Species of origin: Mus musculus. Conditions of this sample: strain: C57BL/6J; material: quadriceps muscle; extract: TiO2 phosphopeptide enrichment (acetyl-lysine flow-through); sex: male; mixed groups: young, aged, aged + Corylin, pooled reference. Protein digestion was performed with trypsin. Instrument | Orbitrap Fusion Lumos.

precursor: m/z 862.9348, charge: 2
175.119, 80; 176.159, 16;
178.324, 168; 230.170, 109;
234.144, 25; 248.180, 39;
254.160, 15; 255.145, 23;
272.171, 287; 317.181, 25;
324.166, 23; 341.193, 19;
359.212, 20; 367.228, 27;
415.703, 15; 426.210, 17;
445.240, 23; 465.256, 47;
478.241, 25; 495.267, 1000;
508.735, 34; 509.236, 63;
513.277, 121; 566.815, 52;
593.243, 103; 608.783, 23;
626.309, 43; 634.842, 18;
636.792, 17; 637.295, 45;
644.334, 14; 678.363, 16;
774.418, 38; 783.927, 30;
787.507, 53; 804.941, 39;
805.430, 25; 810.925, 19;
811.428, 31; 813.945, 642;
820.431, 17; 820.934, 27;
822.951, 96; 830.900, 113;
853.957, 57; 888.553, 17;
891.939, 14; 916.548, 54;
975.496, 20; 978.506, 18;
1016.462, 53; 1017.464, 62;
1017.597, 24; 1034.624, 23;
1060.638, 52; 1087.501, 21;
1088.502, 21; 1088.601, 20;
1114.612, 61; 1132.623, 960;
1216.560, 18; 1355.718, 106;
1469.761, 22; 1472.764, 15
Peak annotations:
- y1, 175.119
- intact tag, 230.170
- y2-H2O, 254.160
- y2-NH3, 255.145
- y2, 272.171
- y3-H3PO4, 341.193
- b1, 359.212
- y5-H3PO4, 495.267
- b6 2+, 566.815
- y5, 593.243
- b8-H2O 2+, 634.842
- b9-H3PO4 2+, 678.363
- b3, 787.507
- precursor-H3PO4 2+, 813.945
- a4, 888.553
- b4, 916.548
- b5, 1017.597
- b6-H2O, 1114.612
- b6, 1132.623
- b9-H3PO4, 1355.718
Sequence: [+229.1629]-EAK[+229.1629]ETDPGS[+79.9663]PR (99%)
Mods: a TMT 6/10/11-plex tag on the N-terminus, a TMT 6/10/11-plex tag on K3 and phosphorylation on S9; Formula: C64[13C]8H120N17[15N]2O27P; Calculated monoisotopic mass: 1723.8548 Da; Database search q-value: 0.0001; Protein: Vigilin (Hdlbp, Q8VDJ3); Residues: 936-946; Protein's organism: Mus musculus